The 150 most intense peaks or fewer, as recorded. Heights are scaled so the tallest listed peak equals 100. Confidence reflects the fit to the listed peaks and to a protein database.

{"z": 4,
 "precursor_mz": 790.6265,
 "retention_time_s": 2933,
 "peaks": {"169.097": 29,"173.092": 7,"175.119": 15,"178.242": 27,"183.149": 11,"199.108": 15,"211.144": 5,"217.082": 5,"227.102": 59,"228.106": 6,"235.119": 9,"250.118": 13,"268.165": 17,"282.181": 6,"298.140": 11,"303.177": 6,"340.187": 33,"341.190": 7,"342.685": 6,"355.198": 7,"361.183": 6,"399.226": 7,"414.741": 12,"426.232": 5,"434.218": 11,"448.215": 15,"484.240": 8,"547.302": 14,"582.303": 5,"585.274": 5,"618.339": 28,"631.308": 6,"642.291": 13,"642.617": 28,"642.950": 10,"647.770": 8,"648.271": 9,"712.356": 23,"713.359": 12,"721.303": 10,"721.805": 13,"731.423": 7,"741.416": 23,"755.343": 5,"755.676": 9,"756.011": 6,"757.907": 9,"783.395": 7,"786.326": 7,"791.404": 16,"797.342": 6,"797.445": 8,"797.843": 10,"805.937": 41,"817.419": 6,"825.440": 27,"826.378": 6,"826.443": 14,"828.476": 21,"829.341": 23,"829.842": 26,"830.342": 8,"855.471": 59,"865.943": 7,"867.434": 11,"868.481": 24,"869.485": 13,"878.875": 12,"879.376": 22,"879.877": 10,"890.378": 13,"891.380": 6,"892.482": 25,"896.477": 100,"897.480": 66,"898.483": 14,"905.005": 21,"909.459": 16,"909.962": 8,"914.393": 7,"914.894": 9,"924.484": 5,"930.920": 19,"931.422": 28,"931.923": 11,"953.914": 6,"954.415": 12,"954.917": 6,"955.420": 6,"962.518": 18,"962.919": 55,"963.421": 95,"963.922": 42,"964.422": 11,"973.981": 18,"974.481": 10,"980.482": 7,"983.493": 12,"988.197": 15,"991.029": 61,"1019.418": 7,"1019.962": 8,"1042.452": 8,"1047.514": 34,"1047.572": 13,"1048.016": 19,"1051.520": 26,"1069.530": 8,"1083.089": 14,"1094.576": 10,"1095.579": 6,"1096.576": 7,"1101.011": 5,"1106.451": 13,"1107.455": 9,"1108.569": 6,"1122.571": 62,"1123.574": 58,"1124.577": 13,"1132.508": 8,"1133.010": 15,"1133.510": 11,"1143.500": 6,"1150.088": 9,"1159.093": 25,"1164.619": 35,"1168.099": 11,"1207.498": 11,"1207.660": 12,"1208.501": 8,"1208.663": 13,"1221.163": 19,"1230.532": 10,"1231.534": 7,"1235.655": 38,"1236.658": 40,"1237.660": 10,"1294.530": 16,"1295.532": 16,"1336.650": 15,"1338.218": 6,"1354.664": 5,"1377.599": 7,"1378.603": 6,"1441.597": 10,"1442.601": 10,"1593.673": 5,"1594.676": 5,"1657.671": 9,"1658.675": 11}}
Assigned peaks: 175.119: y1 +R, 361.183: y3 +AD, 448.215: y4 +S, 585.274: y5 +H, 642.291: y6 +G, 890.378: y8 +TM[+15.9949], 1019.418: y9 +E, 1106.451: y10 +S, 1207.498: y11 +T, 1294.530: y12 +S, 647.770: y12(2+), 1441.597: y13 +F, 721.303: y13(2+), 1657.671: y15 +SE, 829.341: y15(2+), 878.875: y16(2+) +V, 914.393: y17(2+) +A, 962.919: y18(2+) +P, 1132.508: y21(2+) +PEL, 755.343: y21(3+), 712.356: b5, 825.440: b6 +L, 896.477: b7 +A, 1122.571: b9 +PE, 1235.655: b10 +L, 826.378: y8-CH4SO, 955.420: y9-CH4SO, 1042.452: y10-CH4SO, 1143.500: y11-CH4SO, 1230.532: y12-CH4SO, 1377.599: y13-CH4SO, 1593.673: y15-CH4SO, 797.342: y15-CH4SO(2+), 930.920: y18-CH4SO(2+), 953.914: y18-H2O(2+), 954.415: y18-NH3(2+), 434.218: b3-NH3, 924.484: b16-H2O(2+), 797.445: a6, 868.481: a7, 1094.576: a9, 1207.660: a10, 268.165: internal PAV, 282.181: internal LAP, 298.140: internal APE, 340.187: internal PEL, 355.198: internal PAVS, 484.240: internal PAVSE, 631.308: internal PAVSEF, 341.190: internal PEL 13C, 648.271: y12(2+) 13C, 713.359: b5 13C, 721.805: y13(2+) 13C, 755.676: y21(3+) 13C, 756.011: y21(3+) 13C2, 797.843: y15-CH4SO(2+) 13C, 826.443: b6 13C, 829.842: y15(2+) 13C, 830.342: y15(2+) 13C2, 869.485: a7 13C, 879.376: y16(2+) 13C, 879.877: y16(2+) 13C2, 891.380: y8 13C, 897.480: b7 13C, 898.483: b7 13C2, 914.894: y17(2+) 13C, 931.422: y18-CH4SO(2+) 13C, 931.923: y18-CH4SO(2+) 13C2, 954.917: y18-NH3(2+) 13C, 963.421: y18(2+) 13C, 963.922: y18(2+) 13C2, 964.422: y18(2+) 13C3, 1095.579: a9 13C, 1096.576: a9 13C2, 1107.455: y10 13C, 1123.574: b9 13C, 1124.577: b9 13C2, 1133.010: y21(2+) 13C, 1133.510: y21(2+) 13C2, 1208.501: y11 13C, 1208.663: a10 13C, 1231.534: y12-CH4SO 13C, 1236.658: b10 13C, 1237.660: b10 13C2, 1295.532: y12 13C, 1378.603: y13-CH4SO 13C, 1442.601: y13 13C, 1594.676: y15-CH4SO 13C, 1658.675: y15 13C
Shortlist:
  FRFNFLAPELPAVSEFSTSETM[+15.9949]GHSADR - 99%
Modified residues: oxidation on M22 | Formula: C140H207N37O45S | Share of listed intensity explained: 59% | Protein's organism: Homo sapiens | Measured neutral mass: 3158.477 Da | Order not shown by the fragments: F1-F5, P8-E9, S14-E15, T21-M22, A26-D27
Apparently also in the isolation window: EATSVPHIYAIGDVVEGRPELTPIAIMAGR [z=4] - 303.177: y3, 547.302: y5, 618.339: y6, 731.423: y7, 828.476: y8, 1069.530: b10, 1354.664: b13

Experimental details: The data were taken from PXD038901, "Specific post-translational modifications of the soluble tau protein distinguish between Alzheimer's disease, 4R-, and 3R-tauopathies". Sample from Homo sapiens. Conditions of this sample: material: post mortem brain cortex. The protease here was trypsin. Note that the data were acquired on Orbitrap Fusion Lumos with HCD fragmentation.